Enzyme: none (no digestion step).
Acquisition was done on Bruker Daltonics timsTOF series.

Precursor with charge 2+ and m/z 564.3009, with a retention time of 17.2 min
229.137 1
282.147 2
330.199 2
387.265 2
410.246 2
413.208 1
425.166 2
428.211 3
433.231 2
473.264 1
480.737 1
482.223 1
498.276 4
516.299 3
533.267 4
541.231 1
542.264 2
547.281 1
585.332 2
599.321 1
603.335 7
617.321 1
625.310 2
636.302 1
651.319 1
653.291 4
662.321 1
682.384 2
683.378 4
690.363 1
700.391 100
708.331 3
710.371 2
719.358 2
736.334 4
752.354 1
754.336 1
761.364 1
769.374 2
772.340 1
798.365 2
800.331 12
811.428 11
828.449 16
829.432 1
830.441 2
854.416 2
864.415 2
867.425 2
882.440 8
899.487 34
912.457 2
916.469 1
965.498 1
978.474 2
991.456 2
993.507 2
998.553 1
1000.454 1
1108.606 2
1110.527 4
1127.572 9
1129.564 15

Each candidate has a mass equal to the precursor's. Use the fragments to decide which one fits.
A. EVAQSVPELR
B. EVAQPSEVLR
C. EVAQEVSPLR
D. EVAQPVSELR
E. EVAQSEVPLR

B.

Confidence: 0.99
Peak labels: 282.147 = b(3)-H2O, 387.265 = y(3), 428.211 = b(4), 516.299 = y(4), 585.332 = y(5)-H2O, 603.335 = y(5), 682.384 = y(6)-H2O, 683.378 = y(6)-NH3, 700.391 = y(6), 811.428 = y(7)-NH3, 828.449 = y(7), 899.487 = y(8), 998.553 = y(9)